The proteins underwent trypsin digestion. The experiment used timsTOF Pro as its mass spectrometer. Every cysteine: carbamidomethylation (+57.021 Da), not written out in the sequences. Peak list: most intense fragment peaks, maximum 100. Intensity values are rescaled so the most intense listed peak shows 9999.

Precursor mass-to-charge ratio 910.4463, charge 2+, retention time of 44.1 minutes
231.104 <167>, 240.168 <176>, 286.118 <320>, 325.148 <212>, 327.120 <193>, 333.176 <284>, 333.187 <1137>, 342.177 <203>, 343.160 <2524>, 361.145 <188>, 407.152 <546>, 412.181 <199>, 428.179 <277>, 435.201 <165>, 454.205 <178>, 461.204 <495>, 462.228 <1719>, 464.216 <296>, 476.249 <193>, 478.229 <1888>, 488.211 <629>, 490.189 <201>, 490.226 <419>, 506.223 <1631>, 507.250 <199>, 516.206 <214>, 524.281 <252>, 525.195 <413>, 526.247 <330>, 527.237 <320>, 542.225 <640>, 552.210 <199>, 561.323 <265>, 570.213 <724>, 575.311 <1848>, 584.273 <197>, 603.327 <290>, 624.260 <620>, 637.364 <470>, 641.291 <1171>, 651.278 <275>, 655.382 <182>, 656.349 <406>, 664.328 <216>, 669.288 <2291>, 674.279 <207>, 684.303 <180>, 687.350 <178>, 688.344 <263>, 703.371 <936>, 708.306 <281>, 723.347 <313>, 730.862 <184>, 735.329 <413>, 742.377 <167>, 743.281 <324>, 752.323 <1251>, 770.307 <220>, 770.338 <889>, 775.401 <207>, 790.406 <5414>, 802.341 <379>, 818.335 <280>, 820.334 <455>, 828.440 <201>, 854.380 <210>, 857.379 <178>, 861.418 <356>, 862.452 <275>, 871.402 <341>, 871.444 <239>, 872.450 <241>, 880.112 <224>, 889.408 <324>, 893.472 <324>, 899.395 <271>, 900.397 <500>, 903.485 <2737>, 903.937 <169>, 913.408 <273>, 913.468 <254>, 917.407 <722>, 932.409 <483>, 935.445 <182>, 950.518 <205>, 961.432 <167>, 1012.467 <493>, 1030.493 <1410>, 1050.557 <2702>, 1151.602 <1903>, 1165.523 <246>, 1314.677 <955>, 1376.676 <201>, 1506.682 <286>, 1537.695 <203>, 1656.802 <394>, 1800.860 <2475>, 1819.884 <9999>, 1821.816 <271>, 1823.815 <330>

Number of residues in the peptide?
It has 16 residues.

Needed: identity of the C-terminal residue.
R, arginine.

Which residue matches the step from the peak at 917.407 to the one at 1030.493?
gap=113.086; residue=leucine or isoleucine (L/I); residue mass=113.084

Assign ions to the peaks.
333.187 y3+ +TGR | 462.228 y4+ +E | 575.311 y5+ +L | 703.371 y6+ +Q | 790.406 y7+ +S | 903.485 y8+ +I | 1050.557 y9+ +F | 1151.602 y10+ +T | 1314.677 y11+ +Y | 343.160 b4+ | 506.223 b5+ +Y | 669.288 b6+ +Y | 770.338 b7+ +T | 917.407 b8+ +F | 1030.493 b9+ +I | 730.862 y12-NH3++ | 325.148 b4-H2O+ | 488.211 b5-H2O+ | 651.278 b6-H2O+ | 752.323 b7-H2O+ | 899.395 b8-H2O+ | 1012.467 b9-H2O+ | 478.229 a5+ | 641.291 a6+ | 889.408 a8+ | 1819.884 parent+ | 407.152 int. GADY | 428.179 int. YYT | 476.249 int. FISQ

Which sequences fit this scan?
1. VGADYYTFISQLETGR (99%)

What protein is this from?
Helix-turn-helix transcriptional regulator (CCNA_01058, A0A0H3C777), residues 42 to 57.

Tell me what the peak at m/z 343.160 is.
m/z 343.160, ion b4+, the first 4 residues (VGAD), charge 1+.

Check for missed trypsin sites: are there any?
Zero missed sites.

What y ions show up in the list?
y3, y4, y5, y6, y7, y8, y9, y10 and y11.